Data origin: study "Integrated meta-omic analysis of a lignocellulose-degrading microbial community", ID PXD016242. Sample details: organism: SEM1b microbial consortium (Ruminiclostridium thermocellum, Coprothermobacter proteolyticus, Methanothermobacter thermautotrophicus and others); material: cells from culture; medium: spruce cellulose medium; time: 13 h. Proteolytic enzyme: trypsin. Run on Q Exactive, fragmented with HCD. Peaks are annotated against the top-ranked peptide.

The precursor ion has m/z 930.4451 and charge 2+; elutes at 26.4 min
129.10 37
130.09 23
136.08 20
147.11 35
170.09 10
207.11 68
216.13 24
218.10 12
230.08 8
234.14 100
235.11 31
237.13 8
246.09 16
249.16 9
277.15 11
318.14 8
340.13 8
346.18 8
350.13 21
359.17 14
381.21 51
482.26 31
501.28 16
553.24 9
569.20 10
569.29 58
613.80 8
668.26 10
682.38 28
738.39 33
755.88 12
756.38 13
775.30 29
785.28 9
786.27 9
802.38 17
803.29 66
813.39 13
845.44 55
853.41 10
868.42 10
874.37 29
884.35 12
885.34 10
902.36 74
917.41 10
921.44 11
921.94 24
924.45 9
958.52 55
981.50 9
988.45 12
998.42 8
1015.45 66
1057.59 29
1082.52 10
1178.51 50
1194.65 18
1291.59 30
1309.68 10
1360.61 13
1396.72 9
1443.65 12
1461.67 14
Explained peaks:
* 147.11 = y1 +K
* 234.14 = y2 +S
* 381.21 = y3 +F
* 482.26 = y4 +T
* 569.29 = y5 +S
* 682.38 = y6 +L
* 845.44 = y7 +Y
* 958.52 = y8 +I
* 1057.59 = y9 +V
* 1194.65 = y10 +H
* 1309.68 = y11 +D
* 1396.72 = y12 +S
* 755.88 = y13++ +N
* 813.39 = y14++ +D
* 235.11 = b2 +SF
* 350.13 = b3 +D
* 803.29 = b7
* 902.36 = b8 +V
* 1015.45 = b9 +I
* 1178.51 = b10 +Y
* 1291.59 = b11 +L
* 129.10 = y1-H2O
* 130.09 = y1-NH3
* 216.13 = y2-H2O
* 785.28 = b7-H2O
* 786.27 = b7-NH3
* 884.35 = b8-H2O
* 885.34 = b8-NH3
* 998.42 = b9-NH3
* 1360.61 = b12-H2O
* 1461.67 = b13-H2O
* 207.11 = a2
* 775.30 = a7
* 874.37 = a8
* 921.44 = parent-H2O++
* 921.94 = parent-NH3++
* 230.08 = internal-DN
* 237.13 = internal-HV
* 249.16 = internal-IY-CO
* 277.15 = internal-IY
* 340.13 = internal-SDH
* 136.08 = Imm-Y
* 756.38 = y13++ iso1
First choice: SFDNSDHVIYLSTFSK
Est. probability: 99%
Calculated mass: 1858.8737 Da; Explained intensity: 83%; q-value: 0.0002; Neutral mass: 1858.876 Da